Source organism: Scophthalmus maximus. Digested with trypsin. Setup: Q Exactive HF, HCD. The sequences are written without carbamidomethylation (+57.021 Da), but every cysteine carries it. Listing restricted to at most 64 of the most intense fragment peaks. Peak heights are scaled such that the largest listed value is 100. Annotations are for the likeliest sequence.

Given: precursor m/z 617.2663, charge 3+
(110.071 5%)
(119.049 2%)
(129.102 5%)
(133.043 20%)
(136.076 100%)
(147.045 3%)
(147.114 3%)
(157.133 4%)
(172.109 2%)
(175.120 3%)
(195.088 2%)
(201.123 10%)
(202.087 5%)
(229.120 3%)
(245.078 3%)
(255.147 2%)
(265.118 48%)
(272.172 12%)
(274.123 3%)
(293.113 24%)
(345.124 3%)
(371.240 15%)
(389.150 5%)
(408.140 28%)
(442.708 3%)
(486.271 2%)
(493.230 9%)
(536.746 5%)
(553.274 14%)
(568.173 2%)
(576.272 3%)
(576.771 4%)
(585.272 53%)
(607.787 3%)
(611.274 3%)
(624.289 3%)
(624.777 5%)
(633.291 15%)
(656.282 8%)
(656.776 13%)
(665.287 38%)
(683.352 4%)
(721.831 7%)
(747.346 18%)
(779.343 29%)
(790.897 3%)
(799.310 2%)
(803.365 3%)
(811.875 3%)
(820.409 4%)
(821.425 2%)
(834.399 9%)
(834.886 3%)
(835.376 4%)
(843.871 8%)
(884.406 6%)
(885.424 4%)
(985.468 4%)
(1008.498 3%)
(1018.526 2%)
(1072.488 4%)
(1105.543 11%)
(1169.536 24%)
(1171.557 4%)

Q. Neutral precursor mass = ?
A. In daltons, 1848.777, from (m/z − 1.00728) × 3.

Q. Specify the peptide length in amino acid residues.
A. It has 15 residues.

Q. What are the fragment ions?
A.
  136.076 immonium Y
  585.272 y10^2+
  265.118 a2
  665.287 y11^2+
  779.343 y13^2+
  408.140 b3
  293.113 b2
  1169.536 y10
  133.043 immonium C(cam)
  747.346 y6
  371.240 y3
  633.291 y11-64^2+
  553.274 y10-64^2+
  656.776 y11-17^2+
  272.172 y2
  1105.543 y10-64
  201.123 int. DI-28
  493.230 y8^2+
  656.282 y11-18^2+
  843.871 y14^2+
  721.831 y12^2+
  884.406 y7
  389.150 int. DIC
  536.746 y9^2+
  110.071 immonium H
  820.409 y7-64
  1072.488 y9
  683.352 y6-64
  576.771 y10-18^2+ M+1
  229.120 int. DI
  576.272 y10-18^2+
  175.120 y1
  442.708 y7^2+
  245.078 int. ED
  274.123 int. IC
  345.124 int. CPS
  255.147 y2-17
  486.271 y4

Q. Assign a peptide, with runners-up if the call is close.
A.
* YEDICPSTHNM[Oxidation]DVPR | confident

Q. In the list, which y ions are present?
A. y1, y2, y3, y4, y6, y7, y8, y9, y10, y11, y12, y13 and y14.

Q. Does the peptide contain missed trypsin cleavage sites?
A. Zero missed sites.

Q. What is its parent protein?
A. Translation initiation factor 5A C-terminal domain-containing protein (F2P81_003229, A0A6A4TML9), residues 134 to 148 (not unique: other genes encoding it, 2).

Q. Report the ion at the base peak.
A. The m/z 136.076 peak is immonium Y, meaning the immonium ion of tyrosine.